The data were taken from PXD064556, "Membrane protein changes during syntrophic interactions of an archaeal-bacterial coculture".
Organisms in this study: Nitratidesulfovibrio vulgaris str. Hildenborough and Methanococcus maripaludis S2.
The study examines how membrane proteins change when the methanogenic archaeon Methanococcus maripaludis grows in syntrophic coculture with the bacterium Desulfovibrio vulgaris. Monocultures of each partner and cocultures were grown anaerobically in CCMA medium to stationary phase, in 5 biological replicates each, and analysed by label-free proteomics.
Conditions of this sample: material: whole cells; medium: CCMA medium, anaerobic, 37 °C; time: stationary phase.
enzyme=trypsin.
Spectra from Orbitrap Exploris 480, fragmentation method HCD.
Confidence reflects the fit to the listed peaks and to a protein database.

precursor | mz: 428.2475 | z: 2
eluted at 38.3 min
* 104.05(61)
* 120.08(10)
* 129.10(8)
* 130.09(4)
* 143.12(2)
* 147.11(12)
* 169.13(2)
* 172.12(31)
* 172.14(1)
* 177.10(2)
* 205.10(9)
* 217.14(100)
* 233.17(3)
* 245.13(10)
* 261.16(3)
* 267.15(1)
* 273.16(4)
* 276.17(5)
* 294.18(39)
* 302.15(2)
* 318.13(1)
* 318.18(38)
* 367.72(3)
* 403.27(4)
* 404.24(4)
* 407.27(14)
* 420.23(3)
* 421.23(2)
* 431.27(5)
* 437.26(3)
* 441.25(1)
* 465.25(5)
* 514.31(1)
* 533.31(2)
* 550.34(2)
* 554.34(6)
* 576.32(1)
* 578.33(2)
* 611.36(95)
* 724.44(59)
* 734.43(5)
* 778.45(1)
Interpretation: MLGFLFK (0.99)
Modifications: none | Monoisotopic mass: 854.4724 Da | Error: +9.4 ppm | Intensity explained: 87% | Bonds covered: 6 of 6 | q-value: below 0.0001 | Observed mass: 854.480 Da
Fragment matches: [(147.11, "y1 +K"), (294.18, "y2 +F"), (407.27, "y3 +L"), (554.34, "y4 +F"), (611.36, "y5 +G"), (724.44, "y6 +L"), (245.13, "b2 +ML"), (302.15, "b3 +G"), (129.10, "y1-H2O"), (130.09, "y1-NH3"), (276.17, "y2-H2O"), (217.14, "a2"), (177.10, "internal-GF-CO"), (205.10, "internal-GF"), (233.17, "internal-FL-CO"), (261.16, "internal-FL"), (318.18, "internal-LGF"), (431.27, "internal-LGFL"), (465.25, "internal-GFLF"), (104.05, "imm. M"), (120.08, "imm. F")]